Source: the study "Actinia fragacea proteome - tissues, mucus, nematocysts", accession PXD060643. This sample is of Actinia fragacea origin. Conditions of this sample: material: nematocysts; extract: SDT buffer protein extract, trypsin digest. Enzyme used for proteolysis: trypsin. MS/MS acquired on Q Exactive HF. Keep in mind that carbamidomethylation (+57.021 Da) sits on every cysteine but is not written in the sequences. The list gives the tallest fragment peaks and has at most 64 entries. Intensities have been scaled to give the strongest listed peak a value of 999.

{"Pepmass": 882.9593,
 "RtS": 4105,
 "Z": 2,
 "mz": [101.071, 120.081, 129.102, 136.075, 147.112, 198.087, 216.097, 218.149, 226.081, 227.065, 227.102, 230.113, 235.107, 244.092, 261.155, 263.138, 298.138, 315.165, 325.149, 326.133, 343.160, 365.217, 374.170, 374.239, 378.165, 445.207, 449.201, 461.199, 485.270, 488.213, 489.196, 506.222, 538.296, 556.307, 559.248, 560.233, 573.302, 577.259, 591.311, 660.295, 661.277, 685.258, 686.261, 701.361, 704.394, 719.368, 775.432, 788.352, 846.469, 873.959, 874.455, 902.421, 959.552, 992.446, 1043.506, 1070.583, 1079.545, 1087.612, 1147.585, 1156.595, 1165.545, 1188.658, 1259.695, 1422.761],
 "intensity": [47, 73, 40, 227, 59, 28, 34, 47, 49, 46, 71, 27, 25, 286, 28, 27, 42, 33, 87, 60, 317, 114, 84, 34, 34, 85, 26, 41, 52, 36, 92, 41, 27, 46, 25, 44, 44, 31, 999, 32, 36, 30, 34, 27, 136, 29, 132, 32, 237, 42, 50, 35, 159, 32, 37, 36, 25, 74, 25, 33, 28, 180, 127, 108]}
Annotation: a1 (101.071), imm F (120.081), y1-H2O (129.102), imm Y (136.075), y1 (147.112), a2 (216.097), y2 (218.149), b2-H2O (226.081), b2-NH3 (227.065), int. PE (227.102), int. TQ (230.113), int. YA (235.107), b2 (244.092), int. VY (263.138), a3 (315.165), b3-H2O (325.149), b3-NH3 (326.133), b3 (343.160), y3 (365.217), int. PEF (374.170), int. DVY (378.165), int. PEFA (445.207), int. DVYA (449.201), b4-H2O (488.213), b4-NH3 (489.196), b4 (506.222), b5-H2O (559.248), b5-NH3 (560.233), y5-H2O (573.302), b5 (577.259), y5 (591.311), b6-H2O (660.295), b6-NH3 (661.277), y6 (704.394), y7 (775.432), b7-H2O (788.352), y8 (846.469), prec-H2O^2+ (873.959), prec-H2O^2+ 13C (874.455), b8-NH3 (902.421), y9 (959.552), b10-H2O (1043.506), y10-NH3 (1070.583), y10 (1087.612), b11-H2O (1156.595), y11 (1188.658), y12 (1259.695), y13 (1422.761)
Possible identities:
#1 QDVYATQLAAIPEFAK, probability 99%
PTMs: none
Theoretical neutral mass: 1763.9094 Da
Precursor mass error: -3.0 ppm
Share of listed intensity explained: 90%
Backbone bonds with an ion: 13 of 15
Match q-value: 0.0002
Source protein: Coatomer subunit gamma (LOC116298365, A0A6P8I446)
Residues: 617-632